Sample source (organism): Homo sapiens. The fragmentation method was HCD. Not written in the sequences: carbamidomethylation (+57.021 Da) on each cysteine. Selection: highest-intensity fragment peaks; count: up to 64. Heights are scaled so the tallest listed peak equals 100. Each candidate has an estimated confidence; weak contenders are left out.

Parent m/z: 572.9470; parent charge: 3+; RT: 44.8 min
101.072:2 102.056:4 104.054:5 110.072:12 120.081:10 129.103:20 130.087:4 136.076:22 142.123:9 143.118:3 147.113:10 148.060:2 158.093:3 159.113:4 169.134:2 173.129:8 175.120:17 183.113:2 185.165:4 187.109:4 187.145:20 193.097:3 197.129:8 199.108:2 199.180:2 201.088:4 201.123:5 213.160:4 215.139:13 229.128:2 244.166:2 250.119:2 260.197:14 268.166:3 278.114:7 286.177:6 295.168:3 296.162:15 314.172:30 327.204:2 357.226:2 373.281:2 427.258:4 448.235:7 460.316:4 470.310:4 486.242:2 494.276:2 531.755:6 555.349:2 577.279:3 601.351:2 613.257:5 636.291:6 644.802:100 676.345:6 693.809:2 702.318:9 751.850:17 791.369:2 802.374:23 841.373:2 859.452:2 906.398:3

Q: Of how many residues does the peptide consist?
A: It contains 15 residues.

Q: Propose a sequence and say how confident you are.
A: ITVDPERDDVEAMAR
Conf.: confident
Alternative assignments: -

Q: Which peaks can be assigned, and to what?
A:
y1	175.120
y4	448.235
y5	577.279
y6	676.345
y7	791.369
y8	906.398
y9++	531.755
y11++	644.802
y12++	702.318
y13++	751.850
y14++	802.374
b2	215.139
y1-NH3	158.093
y2-NH3	229.128
y11-NH3++	636.291
y12-NH3++	693.809
b2-H2O	197.129
a2	187.145
TV-CO internal	173.129
TV-H2O internal	183.113
EA internal	201.088
TV internal	201.123
PERDD internal	613.257
imm(E)	102.056
imm(M)	104.054

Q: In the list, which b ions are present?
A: b2.

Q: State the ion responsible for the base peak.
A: Peak m/z 644.802 -> y11++: the last 11 residues (PERDDVEAMAR), charge 2+.